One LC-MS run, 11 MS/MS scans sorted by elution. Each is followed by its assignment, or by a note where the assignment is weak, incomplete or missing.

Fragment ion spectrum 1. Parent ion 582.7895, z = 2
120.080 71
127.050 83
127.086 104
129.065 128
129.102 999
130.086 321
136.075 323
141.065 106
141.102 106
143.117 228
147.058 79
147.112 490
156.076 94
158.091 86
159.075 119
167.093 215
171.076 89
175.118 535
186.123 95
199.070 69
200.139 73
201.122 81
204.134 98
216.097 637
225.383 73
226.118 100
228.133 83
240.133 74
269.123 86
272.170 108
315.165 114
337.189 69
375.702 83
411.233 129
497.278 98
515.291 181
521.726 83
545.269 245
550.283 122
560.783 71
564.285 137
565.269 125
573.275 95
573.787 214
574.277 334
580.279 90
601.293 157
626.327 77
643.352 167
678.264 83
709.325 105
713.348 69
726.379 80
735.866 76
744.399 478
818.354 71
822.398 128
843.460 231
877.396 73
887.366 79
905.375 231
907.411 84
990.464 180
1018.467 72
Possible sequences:
1. TRVEDGC(+57.02)SIK: medium
What each peak is: 147.112: y1, 564.285: y5, 907.411: y8, 601.293: b5, 818.354: b7, 905.375: b8, 1018.467: b9, 129.102: y1-H2O, 130.086: y1-NH3, 887.366: b8-H2O, 990.464: a9, 573.787: parent-H2O 2+, 574.277: parent-NH3 2+

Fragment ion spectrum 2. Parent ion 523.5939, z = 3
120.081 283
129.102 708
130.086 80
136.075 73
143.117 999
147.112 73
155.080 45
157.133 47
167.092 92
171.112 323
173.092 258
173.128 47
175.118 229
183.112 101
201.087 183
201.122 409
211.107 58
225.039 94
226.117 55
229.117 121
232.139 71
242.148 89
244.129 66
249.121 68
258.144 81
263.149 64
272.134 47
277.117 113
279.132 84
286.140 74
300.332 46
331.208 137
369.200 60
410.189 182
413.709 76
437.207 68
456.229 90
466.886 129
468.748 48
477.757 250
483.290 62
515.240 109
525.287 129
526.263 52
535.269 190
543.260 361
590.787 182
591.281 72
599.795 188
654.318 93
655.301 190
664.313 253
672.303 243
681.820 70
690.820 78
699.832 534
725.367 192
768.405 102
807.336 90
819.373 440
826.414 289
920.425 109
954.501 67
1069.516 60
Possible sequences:
1. GLAEEDKTAEH(+57.02)GVR: medium
What each peak is: 175.118: y1, 331.208: y3, 525.287: y4, 263.149: y4 2+, 725.367: y6, 826.414: y7, 413.709: y7 2+, 954.501: y8, 477.757: y8 2+, 535.269: y9 2+, 599.795: y10 2+, 664.313: y11 2+, 699.832: y12 2+, 466.886: y12 3+, 171.112: b2, 242.148: b3, 468.748: y8-H2O 2+, 526.263: y9-H2O 2+, 590.787: y10-H2O 2+, 591.281: y10-NH3 2+, 655.301: y11-H2O 2+, 690.820: y12-H2O 2+, 143.117: a2, 155.080: int(TA-H2O), 173.092: int(TA), 201.087: int(AE), 244.129: int(DK)

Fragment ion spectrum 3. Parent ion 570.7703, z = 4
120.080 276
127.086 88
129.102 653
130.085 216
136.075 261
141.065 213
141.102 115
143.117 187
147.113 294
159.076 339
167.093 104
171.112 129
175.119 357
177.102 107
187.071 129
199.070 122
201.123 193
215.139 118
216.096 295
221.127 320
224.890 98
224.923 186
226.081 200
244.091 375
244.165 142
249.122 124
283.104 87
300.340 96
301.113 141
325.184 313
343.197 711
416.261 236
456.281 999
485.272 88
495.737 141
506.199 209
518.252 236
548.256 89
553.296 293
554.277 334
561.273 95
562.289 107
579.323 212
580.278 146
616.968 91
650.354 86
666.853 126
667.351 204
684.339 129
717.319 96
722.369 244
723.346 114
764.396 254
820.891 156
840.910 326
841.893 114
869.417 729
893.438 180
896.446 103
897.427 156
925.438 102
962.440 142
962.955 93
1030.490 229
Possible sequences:
1. IGENEPSE(+57.02)HSIHENAYGLAR: low
2. IGENEPSEH(+57.02)SIHENAYGLAR: very low
3. IGENEPSEHSIH(+57.02)ENAYGLAR: very low
What each peak is for the first candidate: 175.119: y1, 416.261: y4, 579.323: y5, 650.354: y6, 764.396: y7, 893.438: y8, 684.339: y12 2+, 820.891: y14 2+, 869.417: y15 2+, 171.112: b2, 143.117: a2, 283.104: int(GEN-H2O), 301.113: int(GEN), 136.075: immonium Y

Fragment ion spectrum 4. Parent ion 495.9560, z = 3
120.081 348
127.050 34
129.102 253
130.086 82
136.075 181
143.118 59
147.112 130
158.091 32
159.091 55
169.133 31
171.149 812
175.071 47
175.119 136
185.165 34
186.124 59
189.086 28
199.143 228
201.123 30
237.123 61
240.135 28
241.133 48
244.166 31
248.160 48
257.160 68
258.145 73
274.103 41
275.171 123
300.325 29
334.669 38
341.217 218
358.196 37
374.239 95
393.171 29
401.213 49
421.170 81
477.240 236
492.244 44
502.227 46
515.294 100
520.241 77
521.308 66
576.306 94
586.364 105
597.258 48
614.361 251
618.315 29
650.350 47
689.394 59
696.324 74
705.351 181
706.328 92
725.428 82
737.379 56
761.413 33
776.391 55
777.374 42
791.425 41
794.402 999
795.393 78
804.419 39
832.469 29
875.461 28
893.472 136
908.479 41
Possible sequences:
1. (+57.02)-RLTSVFGGAAKPPK: low
What each peak is: 147.112: y1, 244.166: y2, 341.217: y3, 725.428: y8, 515.294: b4, 614.361: b5, 129.102: y1-H2O, 130.086: y1-NH3, 401.213: b7-NH3 2+, 586.364: a5, 120.081: immonium F

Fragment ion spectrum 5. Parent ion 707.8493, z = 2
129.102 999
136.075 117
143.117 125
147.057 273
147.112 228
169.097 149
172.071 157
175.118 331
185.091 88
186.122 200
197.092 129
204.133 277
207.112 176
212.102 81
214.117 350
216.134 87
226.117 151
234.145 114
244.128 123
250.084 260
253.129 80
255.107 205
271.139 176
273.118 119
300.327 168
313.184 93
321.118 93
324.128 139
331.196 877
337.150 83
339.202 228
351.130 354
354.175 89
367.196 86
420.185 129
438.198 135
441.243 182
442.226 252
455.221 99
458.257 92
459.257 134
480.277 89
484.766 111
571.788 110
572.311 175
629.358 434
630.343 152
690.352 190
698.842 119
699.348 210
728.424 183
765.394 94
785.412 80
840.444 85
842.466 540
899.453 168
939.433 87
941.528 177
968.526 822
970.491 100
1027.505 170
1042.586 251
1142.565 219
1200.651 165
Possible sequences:
1. NGTC(+71.04)PWLRPDGK: fairly high
Mods: propionamide on C4 | Chemical formula: C61H95N19O18S | Precursor mass error: +1.2 ppm | Cleavages seen: 6 of 11
What each peak is: 147.112: y1, 204.133: y2, 572.311: y5, 968.526: y8, 484.766: y8 2+, 1142.565: y9, 571.788: y9 2+, 172.071: b2, 273.118: b3, 129.102: y1-H2O, 186.122: y2-H2O, 255.107: b3-H2O, 698.842: parent-H2O 2+, 765.394: int(PWLRPD)

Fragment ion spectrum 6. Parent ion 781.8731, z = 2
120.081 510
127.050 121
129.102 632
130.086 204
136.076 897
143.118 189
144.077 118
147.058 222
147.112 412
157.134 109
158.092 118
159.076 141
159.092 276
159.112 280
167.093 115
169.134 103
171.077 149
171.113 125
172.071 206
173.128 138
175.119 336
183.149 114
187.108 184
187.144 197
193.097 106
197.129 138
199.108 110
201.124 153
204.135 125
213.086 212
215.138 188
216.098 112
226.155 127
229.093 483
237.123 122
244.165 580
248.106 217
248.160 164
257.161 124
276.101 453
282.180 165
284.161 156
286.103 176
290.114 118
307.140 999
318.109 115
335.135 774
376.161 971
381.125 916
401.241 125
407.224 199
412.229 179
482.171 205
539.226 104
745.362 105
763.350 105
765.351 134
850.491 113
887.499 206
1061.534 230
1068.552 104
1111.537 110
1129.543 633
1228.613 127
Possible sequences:
1. (+57.02)-NYVPTWAFDHQK: medium
What each peak is: 147.112: y1, 412.229: y3, 745.362: y6, 1129.543: y9, 1228.613: y10, 172.071: b1, 335.135: b2, 129.102: y1-H2O, 130.086: y1-NH3, 257.161: y2-H2O, 1111.537: y9-H2O, 318.109: b2-NH3, 144.077: a1, 307.140: a2, 120.081: immonium F, 136.076: immonium Y, 159.092: immonium W

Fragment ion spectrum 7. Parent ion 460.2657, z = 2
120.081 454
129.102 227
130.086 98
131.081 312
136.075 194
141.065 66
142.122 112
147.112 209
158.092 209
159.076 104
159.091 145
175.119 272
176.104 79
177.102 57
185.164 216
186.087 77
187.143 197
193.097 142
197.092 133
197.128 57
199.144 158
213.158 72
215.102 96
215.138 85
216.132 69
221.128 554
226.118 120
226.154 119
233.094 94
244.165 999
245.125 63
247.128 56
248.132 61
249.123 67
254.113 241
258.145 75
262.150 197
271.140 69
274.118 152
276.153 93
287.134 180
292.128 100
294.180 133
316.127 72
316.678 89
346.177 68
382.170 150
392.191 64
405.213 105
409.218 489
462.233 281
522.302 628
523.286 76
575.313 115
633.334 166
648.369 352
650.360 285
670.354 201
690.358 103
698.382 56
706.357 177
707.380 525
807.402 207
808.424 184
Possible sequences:
1. (+57.02)-TIGSFLPK: low
What each peak is: 147.112: y1, 244.165: y2, 648.369: y6, 159.076: b1, 129.102: y1-H2O, 130.086: y1-NH3, 226.154: y2-H2O, 131.081: a1, 258.145: int(IGS), 274.118: int(GSF-H2O), 292.128: int(GSF), 405.213: int(IGSF), 120.081: immonium F

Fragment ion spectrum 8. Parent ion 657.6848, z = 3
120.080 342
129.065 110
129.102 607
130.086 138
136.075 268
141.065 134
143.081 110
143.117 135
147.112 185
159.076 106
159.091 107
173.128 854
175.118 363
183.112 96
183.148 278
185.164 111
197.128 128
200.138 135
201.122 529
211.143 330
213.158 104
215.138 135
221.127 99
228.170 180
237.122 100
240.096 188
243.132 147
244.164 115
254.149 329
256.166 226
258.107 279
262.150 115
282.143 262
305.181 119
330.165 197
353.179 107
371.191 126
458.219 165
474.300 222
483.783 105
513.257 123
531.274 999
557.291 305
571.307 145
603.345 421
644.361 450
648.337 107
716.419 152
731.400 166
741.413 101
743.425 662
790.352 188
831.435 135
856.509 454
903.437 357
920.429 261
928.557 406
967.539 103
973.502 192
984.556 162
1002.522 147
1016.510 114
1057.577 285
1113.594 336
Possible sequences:
1. VKD(+57.02)EIVLDGNDIELVSR: very low
2. VKDE(+57.02)IVLDGNDIELVSR: very low
What each peak is for the first candidate: 175.118: y1, 262.150: y2, 474.300: y4, 603.345: y5, 716.419: y6, 1002.522: y9, 228.170: b2, 741.413: b6, 211.143: b2-NH3

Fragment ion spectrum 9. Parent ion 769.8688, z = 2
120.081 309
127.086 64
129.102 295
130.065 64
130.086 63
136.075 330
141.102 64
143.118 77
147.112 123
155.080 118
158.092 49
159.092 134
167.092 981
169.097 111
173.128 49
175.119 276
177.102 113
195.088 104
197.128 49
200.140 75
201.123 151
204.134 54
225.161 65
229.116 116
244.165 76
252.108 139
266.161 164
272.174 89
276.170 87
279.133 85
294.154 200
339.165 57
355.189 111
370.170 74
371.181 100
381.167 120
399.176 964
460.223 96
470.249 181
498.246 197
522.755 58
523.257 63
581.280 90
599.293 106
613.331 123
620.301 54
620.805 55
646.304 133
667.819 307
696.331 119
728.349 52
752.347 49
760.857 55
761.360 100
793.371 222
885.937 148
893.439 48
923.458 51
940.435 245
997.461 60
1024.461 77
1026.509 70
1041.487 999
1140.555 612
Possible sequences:
1. FGH(+57.02)VTFFWNGNR: medium
2. (+57.02)-FGHVTFFWNGNR: very low
What each peak is for the first candidate: 175.119: y1, 460.223: y4, 646.304: y5, 793.371: y6, 940.435: y7, 1041.487: y8, 1140.555: y9, 667.819: y10 2+, 696.331: y11 2+, 399.176: b3, 498.246: b4, 599.293: b5, 158.092: y1-NH3, 1024.461: y8-NH3, 381.167: b3-H2O, 581.280: b5-H2O, 728.349: b6-H2O, 177.102: a2, 371.181: a3, 470.249: a4, 760.857: parent-H2O 2+, 761.360: parent-NH3 2+, 173.128: int(VT-CO), 201.123: int(VT), 252.108: int(GH(+57.02)), 266.161: int(H(+57.02)V-CO), 294.154: int(H(+57.02)V), 120.081: immonium F, 159.092: immonium W

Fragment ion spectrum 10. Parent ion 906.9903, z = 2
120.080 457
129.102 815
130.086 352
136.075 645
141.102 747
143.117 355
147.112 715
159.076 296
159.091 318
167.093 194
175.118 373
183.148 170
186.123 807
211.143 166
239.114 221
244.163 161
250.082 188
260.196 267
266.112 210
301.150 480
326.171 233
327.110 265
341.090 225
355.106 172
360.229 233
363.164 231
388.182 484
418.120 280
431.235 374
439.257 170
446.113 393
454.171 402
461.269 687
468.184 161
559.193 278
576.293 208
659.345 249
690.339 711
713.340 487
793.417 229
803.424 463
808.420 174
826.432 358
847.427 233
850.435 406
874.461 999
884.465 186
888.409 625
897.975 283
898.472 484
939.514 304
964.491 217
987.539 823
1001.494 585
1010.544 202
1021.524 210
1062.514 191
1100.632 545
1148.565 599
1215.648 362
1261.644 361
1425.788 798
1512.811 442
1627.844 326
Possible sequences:
1. (+57.02)-KDSPLDIIAINDTGGVK: fairly high
Mods: carbamidomethylation on the N-terminus | Chemical formula: C78H133N21O28 | Precursor mass error: +1.7 ppm | Cleavages seen: 13 of 16
What each peak is: 147.112: y1, 360.229: y4, 461.269: y5, 576.293: y6, 690.339: y7, 803.424: y8, 874.461: y9, 987.539: y10, 1100.632: y11, 1215.648: y12, 1425.788: y14, 1512.811: y15, 1627.844: y16, 186.123: b1, 301.150: b2, 388.182: b3, 713.340: b6, 826.432: b7, 939.514: b8, 1010.544: b9, 129.102: y1-H2O, 130.086: y1-NH3, 808.420: b7-H2O, 897.975: parent-H2O 2+, 898.472: parent-NH3 2+, 159.076: int(TG), 183.148: int(PL-CO), 211.143: int(PL), 326.171: int(PLD)

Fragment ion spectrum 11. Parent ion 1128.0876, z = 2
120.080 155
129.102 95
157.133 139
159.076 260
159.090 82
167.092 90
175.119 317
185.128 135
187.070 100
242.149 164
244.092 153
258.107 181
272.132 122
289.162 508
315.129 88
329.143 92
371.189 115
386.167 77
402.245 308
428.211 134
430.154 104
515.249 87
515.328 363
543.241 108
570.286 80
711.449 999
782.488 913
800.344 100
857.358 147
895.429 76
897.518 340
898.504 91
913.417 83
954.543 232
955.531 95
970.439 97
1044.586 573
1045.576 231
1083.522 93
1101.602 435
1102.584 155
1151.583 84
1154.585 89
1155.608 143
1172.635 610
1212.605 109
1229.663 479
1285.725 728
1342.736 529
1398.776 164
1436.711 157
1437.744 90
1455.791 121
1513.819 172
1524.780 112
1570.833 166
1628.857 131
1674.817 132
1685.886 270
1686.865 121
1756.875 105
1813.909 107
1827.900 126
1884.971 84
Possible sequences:
1. ALGEAQD(+57.02)DILQFDAPVLINR: low
2. ALGEAQDD(+57.02)ILQFDAPVLINR: very low
What each peak is for the first candidate: 175.119: y1, 289.162: y2, 402.245: y3, 515.328: y4, 711.449: y6, 782.488: y7, 897.518: y8, 1044.586: y9, 1172.635: y10, 1285.725: y11, 1513.819: y13, 1685.886: y14, 1813.909: y15, 1884.971: y16, 185.128: b2, 242.149: b3, 371.189: b4, 570.286: b6, 857.358: b8, 970.439: b9, 1083.522: b10, 272.132: y2-NH3, 1155.608: y10-NH3, 157.133: a2, 159.076: int(GE-CO), 187.070: int(GE), 258.107: int(GEA), 329.143: int(EAQ), 386.167: int(GEAQ), 120.080: immonium F

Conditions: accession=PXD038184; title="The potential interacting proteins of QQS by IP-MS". The sample was prepared from Arabidopsis thaliana. Sample details: material: anthers; time: flower stage 12-15; extract: immunoprecipitate. Proteins were subjected to digestion with trypsin. Instrument and fragmentation method: LTQ, HCD.